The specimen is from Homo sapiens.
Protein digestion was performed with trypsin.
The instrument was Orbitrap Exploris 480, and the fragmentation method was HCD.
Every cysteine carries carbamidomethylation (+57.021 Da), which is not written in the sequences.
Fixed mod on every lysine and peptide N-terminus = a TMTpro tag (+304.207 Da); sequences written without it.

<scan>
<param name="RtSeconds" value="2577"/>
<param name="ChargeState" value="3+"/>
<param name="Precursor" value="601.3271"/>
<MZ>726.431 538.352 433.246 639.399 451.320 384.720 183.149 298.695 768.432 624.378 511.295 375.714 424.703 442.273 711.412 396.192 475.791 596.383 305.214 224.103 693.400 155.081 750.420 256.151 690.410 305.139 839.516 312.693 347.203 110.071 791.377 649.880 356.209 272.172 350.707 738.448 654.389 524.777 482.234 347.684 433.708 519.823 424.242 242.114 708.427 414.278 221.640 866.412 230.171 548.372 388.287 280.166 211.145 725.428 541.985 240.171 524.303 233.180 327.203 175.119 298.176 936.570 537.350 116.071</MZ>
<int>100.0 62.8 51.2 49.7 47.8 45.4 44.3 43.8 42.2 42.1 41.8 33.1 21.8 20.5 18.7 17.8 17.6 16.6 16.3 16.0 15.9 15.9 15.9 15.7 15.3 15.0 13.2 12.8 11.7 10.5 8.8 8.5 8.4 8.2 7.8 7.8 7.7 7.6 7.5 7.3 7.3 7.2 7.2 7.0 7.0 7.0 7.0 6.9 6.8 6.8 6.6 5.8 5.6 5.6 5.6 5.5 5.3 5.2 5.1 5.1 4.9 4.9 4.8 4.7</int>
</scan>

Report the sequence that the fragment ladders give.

Since the precursor at m/z 601.3271 has charge 3+, its neutral mass is 1800.959 Da.

y ions: C-terminus first, starting mass water plus a proton (19.018):
y1 451.320: +432.302 = K(+304.21)
y2 538.352: +87.032 = S
y3 639.399: +101.047 = T
y4 726.431: +87.032 = S
y5 839.516: +113.085 = L/I
y6 936.570: +97.054 = P
Step from the last y ion to MH+: 865.40 = an unresolved gap

The b series goes from the N-terminus, and its starting value is a proton (1.007):
b1 442.273: +441.266 = H with the terminal +304.21
b? 866.412: +424.139 = an unresolved gap

Putting the steps together: H[424.139]PLSTSK. This is not a full sequence. L stands for leucine or isoleucine, which have the same mass.

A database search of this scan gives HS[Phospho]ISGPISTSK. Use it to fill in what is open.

- S[Phospho]ISG: calculated 424.136, observed 424.139
Its calculated mass is 1800.963 Da, and the precursor gives 1800.959.

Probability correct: 99%
Fragment annotation: 110.071 -> immonium H | 155.081 -> int. GP | 183.149 -> int. PI-CO | 211.145 -> int. PI | 221.640 -> b1²⁺ | 224.103 -> int. SGP-H2O | 242.114 -> int. SGP | 256.151 -> b2-H3PO4²⁺ | 280.166 -> int. PIS-H2O | 298.176 -> int. PIS | 305.139 -> b2²⁺ | 305.214 -> cleaved tag | 312.693 -> b3-H3PO4²⁺ | 356.209 -> b4-H3PO4²⁺ | 384.720 -> b5-H3PO4²⁺ | 396.192 -> b4-H2O²⁺ | 414.278 -> a1 | 424.703 -> b5-H2O²⁺ | 433.246 -> b6-H3PO4²⁺ | 433.708 -> b5²⁺ | 442.273 -> b1 | 451.320 -> y1 | 482.234 -> b6²⁺ | 511.295 -> b2-H3PO4 | 538.352 -> y2 | 624.378 -> b3-H3PO4 | 639.399 -> y3 | 708.427 -> y4-H2O | 711.412 -> b4-H3PO4 | 726.431 -> y4 | 768.432 -> b5-H3PO4 | 791.377 -> b4-H2O | 839.516 -> y5 | 866.412 -> b5 | 936.570 -> y6